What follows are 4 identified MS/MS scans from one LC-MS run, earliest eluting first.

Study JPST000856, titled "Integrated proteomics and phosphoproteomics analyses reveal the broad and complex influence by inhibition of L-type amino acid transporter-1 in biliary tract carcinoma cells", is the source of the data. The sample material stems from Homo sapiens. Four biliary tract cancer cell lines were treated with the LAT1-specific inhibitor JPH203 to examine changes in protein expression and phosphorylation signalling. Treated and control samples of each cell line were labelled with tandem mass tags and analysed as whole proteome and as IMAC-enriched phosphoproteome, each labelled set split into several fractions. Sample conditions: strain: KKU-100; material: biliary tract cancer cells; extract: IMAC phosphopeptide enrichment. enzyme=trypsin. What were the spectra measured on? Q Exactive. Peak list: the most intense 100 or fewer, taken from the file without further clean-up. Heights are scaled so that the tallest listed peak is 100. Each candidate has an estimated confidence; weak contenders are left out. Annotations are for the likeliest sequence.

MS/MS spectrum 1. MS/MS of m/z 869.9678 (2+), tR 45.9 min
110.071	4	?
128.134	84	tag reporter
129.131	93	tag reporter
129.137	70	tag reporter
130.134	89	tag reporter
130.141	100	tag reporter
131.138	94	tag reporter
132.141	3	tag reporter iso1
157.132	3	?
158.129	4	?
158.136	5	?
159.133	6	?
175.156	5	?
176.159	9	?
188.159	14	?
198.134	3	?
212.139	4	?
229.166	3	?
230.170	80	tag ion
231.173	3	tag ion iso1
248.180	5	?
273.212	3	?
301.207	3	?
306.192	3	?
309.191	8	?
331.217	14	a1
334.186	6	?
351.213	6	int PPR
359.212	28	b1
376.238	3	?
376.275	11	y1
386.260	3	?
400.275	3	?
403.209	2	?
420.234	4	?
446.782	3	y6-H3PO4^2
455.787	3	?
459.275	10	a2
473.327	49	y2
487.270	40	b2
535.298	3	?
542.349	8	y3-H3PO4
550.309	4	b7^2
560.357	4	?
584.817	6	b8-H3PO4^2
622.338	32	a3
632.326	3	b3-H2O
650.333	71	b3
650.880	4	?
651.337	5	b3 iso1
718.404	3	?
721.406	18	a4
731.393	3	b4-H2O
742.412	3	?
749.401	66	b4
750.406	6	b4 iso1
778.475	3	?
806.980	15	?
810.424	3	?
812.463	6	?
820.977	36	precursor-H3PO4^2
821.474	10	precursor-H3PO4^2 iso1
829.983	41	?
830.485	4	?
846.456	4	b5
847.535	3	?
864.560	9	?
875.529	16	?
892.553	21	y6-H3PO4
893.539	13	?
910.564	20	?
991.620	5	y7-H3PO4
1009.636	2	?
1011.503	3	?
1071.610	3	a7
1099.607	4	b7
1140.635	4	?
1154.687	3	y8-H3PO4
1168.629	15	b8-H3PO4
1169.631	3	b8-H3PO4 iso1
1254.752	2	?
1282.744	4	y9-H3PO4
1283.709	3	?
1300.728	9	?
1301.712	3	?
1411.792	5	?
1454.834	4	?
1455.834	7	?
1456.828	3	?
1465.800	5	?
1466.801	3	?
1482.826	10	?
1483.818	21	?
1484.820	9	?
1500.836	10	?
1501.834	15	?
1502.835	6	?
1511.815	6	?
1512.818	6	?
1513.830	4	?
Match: [+229.1629]-EQYVPPRS[+79.9663]PK[+229.1629]
Est. probability: 99%

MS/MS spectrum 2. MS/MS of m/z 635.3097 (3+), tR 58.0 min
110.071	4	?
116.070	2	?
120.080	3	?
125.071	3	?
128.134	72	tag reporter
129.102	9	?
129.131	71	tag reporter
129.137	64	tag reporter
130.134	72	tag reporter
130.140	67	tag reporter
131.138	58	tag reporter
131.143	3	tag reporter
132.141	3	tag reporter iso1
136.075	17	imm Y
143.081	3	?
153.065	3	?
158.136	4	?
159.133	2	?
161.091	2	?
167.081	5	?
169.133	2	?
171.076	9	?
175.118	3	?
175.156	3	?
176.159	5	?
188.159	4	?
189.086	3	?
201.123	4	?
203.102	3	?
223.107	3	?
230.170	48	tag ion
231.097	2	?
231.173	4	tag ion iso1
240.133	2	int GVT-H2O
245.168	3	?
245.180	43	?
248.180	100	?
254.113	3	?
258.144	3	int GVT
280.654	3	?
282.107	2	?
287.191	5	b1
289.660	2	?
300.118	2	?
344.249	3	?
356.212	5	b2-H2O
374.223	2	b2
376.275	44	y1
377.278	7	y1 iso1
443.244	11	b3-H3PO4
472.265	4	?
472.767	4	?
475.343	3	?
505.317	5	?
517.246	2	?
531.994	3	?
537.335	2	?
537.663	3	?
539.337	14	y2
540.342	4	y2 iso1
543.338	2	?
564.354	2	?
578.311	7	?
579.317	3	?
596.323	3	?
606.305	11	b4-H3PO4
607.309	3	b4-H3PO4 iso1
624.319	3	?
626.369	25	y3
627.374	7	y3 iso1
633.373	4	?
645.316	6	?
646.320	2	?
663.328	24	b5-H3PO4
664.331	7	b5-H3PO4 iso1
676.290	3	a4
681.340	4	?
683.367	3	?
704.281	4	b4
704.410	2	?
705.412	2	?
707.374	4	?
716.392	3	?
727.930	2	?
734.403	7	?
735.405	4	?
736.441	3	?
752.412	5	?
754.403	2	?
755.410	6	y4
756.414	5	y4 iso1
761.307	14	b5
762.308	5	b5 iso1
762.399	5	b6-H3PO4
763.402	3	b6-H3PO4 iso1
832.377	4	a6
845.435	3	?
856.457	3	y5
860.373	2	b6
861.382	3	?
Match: [+229.1629]-GSS[+79.9663]YGVTSTESYK[+229.1629]
Est. probability: 85%
Next best: [+229.1629]-GS[+79.9663]SYGVTSTESYK[+229.1629], 15%
Same sequence; the site is what is uncertain.

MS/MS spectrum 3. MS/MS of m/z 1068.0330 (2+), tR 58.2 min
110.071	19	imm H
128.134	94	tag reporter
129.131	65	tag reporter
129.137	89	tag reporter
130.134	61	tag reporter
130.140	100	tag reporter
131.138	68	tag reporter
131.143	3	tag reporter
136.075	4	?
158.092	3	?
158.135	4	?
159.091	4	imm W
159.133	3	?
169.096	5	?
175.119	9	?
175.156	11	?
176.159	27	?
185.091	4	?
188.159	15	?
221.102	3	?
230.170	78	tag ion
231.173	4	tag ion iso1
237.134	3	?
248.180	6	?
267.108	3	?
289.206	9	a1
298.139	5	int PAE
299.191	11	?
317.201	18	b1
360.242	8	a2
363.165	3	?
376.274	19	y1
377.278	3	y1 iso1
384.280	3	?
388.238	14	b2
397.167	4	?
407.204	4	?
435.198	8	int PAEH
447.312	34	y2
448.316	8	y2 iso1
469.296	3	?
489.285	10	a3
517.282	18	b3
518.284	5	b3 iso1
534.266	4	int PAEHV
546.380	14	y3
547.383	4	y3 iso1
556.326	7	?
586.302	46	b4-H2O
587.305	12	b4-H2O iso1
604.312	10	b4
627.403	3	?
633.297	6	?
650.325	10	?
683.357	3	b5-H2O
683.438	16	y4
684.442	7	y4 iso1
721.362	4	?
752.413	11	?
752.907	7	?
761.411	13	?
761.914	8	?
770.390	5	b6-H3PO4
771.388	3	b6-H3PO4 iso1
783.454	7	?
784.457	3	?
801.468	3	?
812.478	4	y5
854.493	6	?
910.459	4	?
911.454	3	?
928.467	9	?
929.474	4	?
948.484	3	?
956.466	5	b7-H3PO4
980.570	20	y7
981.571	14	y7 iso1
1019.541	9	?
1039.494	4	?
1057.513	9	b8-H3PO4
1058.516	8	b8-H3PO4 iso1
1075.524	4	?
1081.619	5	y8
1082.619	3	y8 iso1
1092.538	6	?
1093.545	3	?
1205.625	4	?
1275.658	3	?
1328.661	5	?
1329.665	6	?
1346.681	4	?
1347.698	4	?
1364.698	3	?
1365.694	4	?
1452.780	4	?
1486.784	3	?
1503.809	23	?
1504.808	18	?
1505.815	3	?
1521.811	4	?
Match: [+229.1629]-SAESPS[+79.9663]WTPAEHVAK[+229.1629]
Est. probability: 90%
Next best: [+229.1629]-SAES[+79.9663]PSWTPAEHVAK[+229.1629], 5%
Same sequence; the site is what is uncertain.

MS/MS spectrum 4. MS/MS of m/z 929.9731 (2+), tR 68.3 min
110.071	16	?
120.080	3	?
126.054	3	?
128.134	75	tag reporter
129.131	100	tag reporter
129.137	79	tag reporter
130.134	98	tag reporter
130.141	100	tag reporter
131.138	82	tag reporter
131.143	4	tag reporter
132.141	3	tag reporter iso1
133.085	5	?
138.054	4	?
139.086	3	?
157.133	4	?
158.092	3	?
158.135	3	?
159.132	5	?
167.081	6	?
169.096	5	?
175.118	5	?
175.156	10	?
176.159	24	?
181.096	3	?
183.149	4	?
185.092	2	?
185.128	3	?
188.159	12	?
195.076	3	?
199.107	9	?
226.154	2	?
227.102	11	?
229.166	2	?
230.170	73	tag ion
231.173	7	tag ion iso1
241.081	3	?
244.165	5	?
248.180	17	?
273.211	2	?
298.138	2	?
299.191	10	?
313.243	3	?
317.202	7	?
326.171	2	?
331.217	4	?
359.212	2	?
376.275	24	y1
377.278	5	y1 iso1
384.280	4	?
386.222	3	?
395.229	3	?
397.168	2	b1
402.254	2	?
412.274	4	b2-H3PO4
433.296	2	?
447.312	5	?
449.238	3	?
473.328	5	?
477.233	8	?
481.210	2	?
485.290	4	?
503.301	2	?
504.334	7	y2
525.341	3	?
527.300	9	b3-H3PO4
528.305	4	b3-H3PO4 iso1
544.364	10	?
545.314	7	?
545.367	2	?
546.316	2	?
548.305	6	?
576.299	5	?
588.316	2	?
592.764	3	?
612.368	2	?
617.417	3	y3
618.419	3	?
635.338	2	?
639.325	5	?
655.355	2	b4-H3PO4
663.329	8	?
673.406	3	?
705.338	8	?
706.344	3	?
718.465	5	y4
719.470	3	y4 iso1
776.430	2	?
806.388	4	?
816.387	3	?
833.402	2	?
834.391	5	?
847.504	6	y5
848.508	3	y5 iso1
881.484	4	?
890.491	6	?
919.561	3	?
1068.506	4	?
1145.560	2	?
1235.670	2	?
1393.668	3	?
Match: [+229.1629]-S[+79.9663]LDQC[+57.0215]VETLQK[+229.1629]
Est. probability: 90%